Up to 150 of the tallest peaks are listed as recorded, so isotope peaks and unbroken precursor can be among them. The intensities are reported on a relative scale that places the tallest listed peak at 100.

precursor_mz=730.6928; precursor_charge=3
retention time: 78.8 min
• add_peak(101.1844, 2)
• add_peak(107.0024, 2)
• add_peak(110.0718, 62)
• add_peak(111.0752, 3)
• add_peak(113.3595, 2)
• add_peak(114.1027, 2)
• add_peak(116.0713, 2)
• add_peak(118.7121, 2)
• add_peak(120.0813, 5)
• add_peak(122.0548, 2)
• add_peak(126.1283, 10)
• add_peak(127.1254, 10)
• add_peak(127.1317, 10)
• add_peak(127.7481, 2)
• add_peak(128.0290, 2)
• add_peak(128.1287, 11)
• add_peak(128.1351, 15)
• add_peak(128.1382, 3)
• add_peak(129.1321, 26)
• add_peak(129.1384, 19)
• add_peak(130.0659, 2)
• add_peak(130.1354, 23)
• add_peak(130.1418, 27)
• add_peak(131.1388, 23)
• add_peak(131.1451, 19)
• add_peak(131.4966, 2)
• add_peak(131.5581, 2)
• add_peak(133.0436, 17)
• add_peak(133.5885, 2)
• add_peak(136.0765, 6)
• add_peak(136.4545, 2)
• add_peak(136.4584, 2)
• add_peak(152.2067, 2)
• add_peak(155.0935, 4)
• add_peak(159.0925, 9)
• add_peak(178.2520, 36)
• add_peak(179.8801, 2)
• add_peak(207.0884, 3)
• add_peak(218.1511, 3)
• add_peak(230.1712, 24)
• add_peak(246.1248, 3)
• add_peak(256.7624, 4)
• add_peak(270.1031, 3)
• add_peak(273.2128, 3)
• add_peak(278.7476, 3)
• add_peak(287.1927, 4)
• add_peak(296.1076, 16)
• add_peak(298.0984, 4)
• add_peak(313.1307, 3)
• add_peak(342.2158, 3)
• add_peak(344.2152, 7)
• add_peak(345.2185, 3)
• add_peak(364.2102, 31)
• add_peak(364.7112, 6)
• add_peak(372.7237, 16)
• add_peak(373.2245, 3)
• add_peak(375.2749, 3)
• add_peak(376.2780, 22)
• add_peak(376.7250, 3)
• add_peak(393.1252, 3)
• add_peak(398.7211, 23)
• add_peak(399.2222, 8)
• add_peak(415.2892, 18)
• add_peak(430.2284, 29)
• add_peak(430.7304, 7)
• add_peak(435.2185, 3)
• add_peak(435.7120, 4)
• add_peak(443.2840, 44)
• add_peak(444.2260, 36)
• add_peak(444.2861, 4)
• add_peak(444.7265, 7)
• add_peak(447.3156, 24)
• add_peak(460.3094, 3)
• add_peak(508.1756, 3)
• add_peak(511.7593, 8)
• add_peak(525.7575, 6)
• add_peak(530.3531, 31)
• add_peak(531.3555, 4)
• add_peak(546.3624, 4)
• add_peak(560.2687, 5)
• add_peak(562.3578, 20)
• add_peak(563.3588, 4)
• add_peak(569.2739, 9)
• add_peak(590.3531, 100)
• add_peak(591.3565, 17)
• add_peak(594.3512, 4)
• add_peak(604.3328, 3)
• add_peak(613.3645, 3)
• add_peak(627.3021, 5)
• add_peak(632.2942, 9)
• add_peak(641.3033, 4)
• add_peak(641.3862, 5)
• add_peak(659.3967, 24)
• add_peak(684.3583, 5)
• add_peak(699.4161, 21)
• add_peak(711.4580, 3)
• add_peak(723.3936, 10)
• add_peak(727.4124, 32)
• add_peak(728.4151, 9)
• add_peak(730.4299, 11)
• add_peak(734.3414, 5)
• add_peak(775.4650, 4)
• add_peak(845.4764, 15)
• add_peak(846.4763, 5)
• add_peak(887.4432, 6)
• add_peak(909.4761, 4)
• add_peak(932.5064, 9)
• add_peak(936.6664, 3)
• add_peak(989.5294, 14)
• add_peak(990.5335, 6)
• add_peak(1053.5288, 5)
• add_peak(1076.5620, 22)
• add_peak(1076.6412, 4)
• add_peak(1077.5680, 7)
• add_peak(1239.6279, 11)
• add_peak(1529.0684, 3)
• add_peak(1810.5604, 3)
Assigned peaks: [(590.3531, "b4"), (110.0718, "imm(H)"), (443.2840, "b3"), (444.2260, "b6^2"), (727.4124, "b5"), (530.3531, "y3-CH4SO"), (364.2102, "b5^2"), (130.1418, "reporter ion"), (129.1321, "reporter ion"), (659.3967, "y4-CH4SO"), (447.3156, "y2"), (230.1712, "tag ion"), (131.1388, "reporter ion"), (130.1354, "reporter ion"), (376.2780, "y1"), (1076.5620, "y8-CH4SO"), (699.4161, "a5"), (562.3578, "a4"), (131.1451, "reporter ion"), (129.1384, "reporter ion"), (415.2892, "a3"), (133.0436, "imm(C(cam))"), (591.3565, "b4 13C"), (845.4764, "y5-CH4SO"), (128.1351, "reporter ion"), (989.5294, "y7-CH4SO"), (128.1287, "reporter ion"), (1239.6279, "y9-CH4SO"), (127.1254, "reporter ion"), (723.3936, "y4"), (126.1283, "reporter ion"), (127.1317, "reporter ion"), (569.2739, "b8^2"), (159.0925, "imm(W)"), (932.5064, "y6-CH4SO"), (632.2942, "b10-H2O^2"), (728.4151, "b5 13C"), (444.7265, "b6^2 13C"), (344.2152, "b2"), (1077.5680, "y8-CH4SO 13C"), (887.4432, "b6"), (136.0765, "imm(Y)"), (990.5335, "y7-CH4SO 13C"), (364.7112, "b5^2 13C"), (525.7575, "b7^2"), (1053.5288, "y7"), (560.2687, "b8-H2O^2"), (120.0813, "imm(F)"), (846.4763, "y5-CH4SO 13C"), (734.3414, "b11^2"), (444.2861, "b3 13C"), (287.1927, "b1"), (563.3588, "a4 13C"), (531.3555, "y3-CH4SO 13C"), (641.3033, "b10^2"), (298.0984, "int(HC[Carbamidomethyl])"), (594.3512, "y3"), (909.4761, "y5"), (128.1382, "reporter ion"), (345.2185, "b2 13C"), (270.1031, "int(HC[Carbamidomethyl]-CO)"), (435.2185, "b6-H2O^2"), (111.0752, "imm(H) 13C")]
Candidate peptides: {"[TMT6plex]-GGVFHC[Carbamidomethyl]YSGSWEM[Oxidation]AK[TMT6plex]": "99%"}
Mods: a TMT 6/10/11-plex tag on the N-terminus, carbamidomethylation on C6, oxidation on M13 and a TMT 6/10/11-plex tag on K15 | Elemental formula: C92[13C]8H146N22[15N]2O27S2 | Matched intensity: 77% | Backbone bonds with an ion: 13 of 14 | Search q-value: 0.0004 | Source protein: Hydrolase, TatD family (Dhaf_0068, B8FY32) | Taxon: Desulfitobacterium hafniense | Residues whose order the peaks leave open: G9-S10

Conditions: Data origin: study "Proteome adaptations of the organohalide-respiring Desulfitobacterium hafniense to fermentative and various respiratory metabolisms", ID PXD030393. Derived from Desulfitobacterium hafniense DCB-2. Recorded for this sample: strain: DCB-2; material: cells; extract: OFF-Gel peptide fraction; fraction: 09. Protease for the digest: trypsin. Which instrument and fragmentation? Orbitrap Fusion Lumos and HCD.